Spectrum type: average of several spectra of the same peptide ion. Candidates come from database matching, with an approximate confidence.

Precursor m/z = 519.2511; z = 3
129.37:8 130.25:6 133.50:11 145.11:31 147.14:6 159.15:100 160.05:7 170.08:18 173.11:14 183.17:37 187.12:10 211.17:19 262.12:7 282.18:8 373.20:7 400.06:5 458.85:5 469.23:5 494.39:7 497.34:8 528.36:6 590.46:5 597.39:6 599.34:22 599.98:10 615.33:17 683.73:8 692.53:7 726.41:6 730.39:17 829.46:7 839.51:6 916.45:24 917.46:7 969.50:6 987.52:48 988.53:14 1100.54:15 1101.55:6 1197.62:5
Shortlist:
  TAWPLASVDSHEDK (99%)
Mods: none; Formula: C68H102N18O24; Calculated mass: 1554.7314 Da; Stretches of unproven order: T1-A2, H11-E12
Explained peaks:
145.11	a2
147.14	y1
159.15	W immonium
173.11	b2
262.12	y2
373.20	y3-H2O
400.06	y11^3
458.85	y8^2
494.39	y9^2
528.36	y4
590.46	y11-H2O^2
597.39	y5-H2O
599.34	y11^2
615.33	y5
692.53	y12^2
730.39	y6
829.46	y7
916.45	y8
917.46	y8 isotope
969.50	y9-H2O
987.52	y9
988.53	y9 isotope
1100.54	y10
1101.55	y10 isotope
1197.62	y11

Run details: The sample was obtained from Zea mays. Precursor fragmentation: HCD. The fragment scans are low resolution (about ±0.5 m/z).